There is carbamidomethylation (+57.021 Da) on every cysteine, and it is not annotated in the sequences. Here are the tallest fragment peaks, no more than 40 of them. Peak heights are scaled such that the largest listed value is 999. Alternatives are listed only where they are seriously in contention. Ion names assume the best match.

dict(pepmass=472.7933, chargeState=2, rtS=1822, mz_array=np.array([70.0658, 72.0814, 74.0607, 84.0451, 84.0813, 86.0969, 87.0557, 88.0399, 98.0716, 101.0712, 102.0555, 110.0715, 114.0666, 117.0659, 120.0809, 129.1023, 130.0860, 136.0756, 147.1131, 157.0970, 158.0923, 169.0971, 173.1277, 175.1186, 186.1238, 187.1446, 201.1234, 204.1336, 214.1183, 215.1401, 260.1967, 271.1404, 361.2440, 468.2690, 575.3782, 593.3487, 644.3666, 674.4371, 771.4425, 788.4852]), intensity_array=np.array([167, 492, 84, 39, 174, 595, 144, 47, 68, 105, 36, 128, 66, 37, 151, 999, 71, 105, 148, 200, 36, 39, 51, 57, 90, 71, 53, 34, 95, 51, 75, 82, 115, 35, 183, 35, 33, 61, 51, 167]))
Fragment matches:
Imm-V	72.0814
Imm-T	74.0607
Imm-K-NH3	84.0813
Imm-L/I	86.0969
Imm-N	87.0557
a2	129.1023
y1-NH3	130.0860
y1	147.1131
b2	157.0970
VT-CO internal	173.1277
VN-CO internal	186.1238
TL-CO internal	187.1446
VT internal	201.1234
VN internal	214.1183
TL internal	215.1401
y2	260.1967
b3	271.1404
y3	361.2440
y5	575.3782
y6	674.4371
y7	788.4852
Potential peptides:
#1 GVNVTLTLK, near certain, 99%
Mods: none
Molecular formula: C42H77N11O13
Mass error: +1.9 ppm
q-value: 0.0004

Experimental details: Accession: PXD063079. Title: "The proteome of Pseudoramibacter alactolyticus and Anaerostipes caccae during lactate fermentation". The study's record names Anaerostipes caccae and Pseudoramibacter alactolyticus. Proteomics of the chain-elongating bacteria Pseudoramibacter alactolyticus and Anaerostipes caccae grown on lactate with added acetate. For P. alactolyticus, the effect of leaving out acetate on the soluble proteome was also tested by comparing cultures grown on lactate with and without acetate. Sample details: material: cells; time: mid-exponential phase. For digestion, trypsin was used. The instrument was Q Exactive, and the fragmentation method was HCD.